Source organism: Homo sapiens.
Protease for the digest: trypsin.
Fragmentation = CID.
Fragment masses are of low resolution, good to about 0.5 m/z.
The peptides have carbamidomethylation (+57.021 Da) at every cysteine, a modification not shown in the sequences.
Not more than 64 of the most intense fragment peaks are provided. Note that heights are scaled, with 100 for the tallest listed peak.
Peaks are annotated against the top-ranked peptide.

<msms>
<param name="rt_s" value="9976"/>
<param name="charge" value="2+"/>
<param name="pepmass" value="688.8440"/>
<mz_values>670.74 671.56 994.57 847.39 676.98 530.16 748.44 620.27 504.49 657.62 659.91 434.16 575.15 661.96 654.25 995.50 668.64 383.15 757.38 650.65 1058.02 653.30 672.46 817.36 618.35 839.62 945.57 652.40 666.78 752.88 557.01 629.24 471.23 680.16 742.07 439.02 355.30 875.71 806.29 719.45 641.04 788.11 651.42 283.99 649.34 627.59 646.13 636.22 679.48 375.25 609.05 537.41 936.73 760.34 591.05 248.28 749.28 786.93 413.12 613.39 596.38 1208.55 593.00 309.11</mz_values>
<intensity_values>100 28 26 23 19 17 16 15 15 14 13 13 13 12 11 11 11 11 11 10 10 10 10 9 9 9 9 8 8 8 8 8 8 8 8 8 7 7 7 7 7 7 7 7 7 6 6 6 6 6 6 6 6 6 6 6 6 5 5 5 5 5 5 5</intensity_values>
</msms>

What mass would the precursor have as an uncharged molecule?
Neutral mass: 1375.673 Da; formula: (m/z − 1.00728) × 2.

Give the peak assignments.
y7 (994.57) | y6 (847.39) | b5 (530.16) | y5 (748.44) | y4 (620.27) | y3 (434.16) | y7 M+1 (995.50) | b4 (383.15) | b7 (757.38) | b6 (629.24) | a4 (355.30) | b3 (283.99) | y5 M+1 (749.28) | y9 (1208.55)

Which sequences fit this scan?
PADVFVQWMQR
Est. probability: 99%